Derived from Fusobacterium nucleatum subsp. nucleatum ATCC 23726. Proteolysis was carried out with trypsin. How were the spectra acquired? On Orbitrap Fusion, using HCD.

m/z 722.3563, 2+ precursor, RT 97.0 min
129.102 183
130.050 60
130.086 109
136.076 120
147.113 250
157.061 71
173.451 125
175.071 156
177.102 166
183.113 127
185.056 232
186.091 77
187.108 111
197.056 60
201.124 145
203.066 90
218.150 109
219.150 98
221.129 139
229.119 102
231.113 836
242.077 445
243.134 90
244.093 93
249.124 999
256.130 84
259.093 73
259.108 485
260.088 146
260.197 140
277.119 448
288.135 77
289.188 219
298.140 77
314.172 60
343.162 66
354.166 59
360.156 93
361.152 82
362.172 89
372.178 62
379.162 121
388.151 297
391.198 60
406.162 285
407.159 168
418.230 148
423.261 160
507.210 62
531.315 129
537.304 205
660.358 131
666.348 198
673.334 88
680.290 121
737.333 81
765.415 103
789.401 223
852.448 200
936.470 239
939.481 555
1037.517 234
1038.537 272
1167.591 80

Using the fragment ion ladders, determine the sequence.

Precursor m/z 722.3563 at 2+ works out to 1442.698 Da neutral mass.

Reading from the C-terminal end, the y series starts at water plus a proton (19.018):
y1 147.113: +128.095 = K
y2 260.197: +113.084 = L/I
y3 423.261: +163.064 = Y
y4 537.304: +114.043 = N
y5 666.348: +129.044 = E
y6 765.415: +99.067 = V
y7 852.448: +87.033 = S
y8 939.481: +87.033 = S
y10 1167.591: +228.110 = a gap, perhaps D + L/I, or E + V, or M + P
Remaining mass between the last y ion and MH+: 276.11 = a gap, perhaps E + F

b-ion ladder, read starting at the N-terminus, from a single proton (1.007):
b2 277.119: +276.112 = a gap, perhaps E + F
b3 406.162: +129.043 = E

Given the precursor mass, the b ion at 406.162 and the y ion at 939.481 break bonds that are 99.07 apart: V

Together the steps give (276.112 Da)EVSSVENYLK, with each open stretch written as its mass. L = Leu or Ile.

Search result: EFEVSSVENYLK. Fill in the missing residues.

EF accounts for the 276.112 gap (calc. 276.111).
The whole peptide comes to 1442.693 Da, against 1442.698 measured.

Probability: 99%
Annotated peaks: y1-H2O+ at 129.10; y1-NH3+ at 130.09; imm(Y) at 136.08; y1+ at 147.11; internal-SS-H2O at 157.06; internal-SS at 175.07; internal-VS at 187.11; internal-EV-CO at 201.12; internal-EV at 229.12; internal-EN at 244.09; a2+ at 249.12; b2-H2O+ at 259.11; y2+ at 260.20; b2+ at 277.12; internal-VEN at 343.16; b3-H2O+ at 388.15; internal-NYL at 391.20; b3+ at 406.16; y3+ at 423.26; y4+ at 537.30; y5+ at 666.35; y6+ at 765.42; y7+ at 852.45; y8+ at 939.48; y10+ at 1167.59
Likely co-fragmented peptide: DSGFTFEELEAAK [z=2] - b2+ at 203.07; y2+ at 218.15; b3+ at 260.09; y3+ at 289.19; b4+ at 407.16; y4+ at 418.23; y5+ at 531.32; y6+ at 660.36; y7+ at 789.40; y8+ at 936.47; y9+ at 1037.52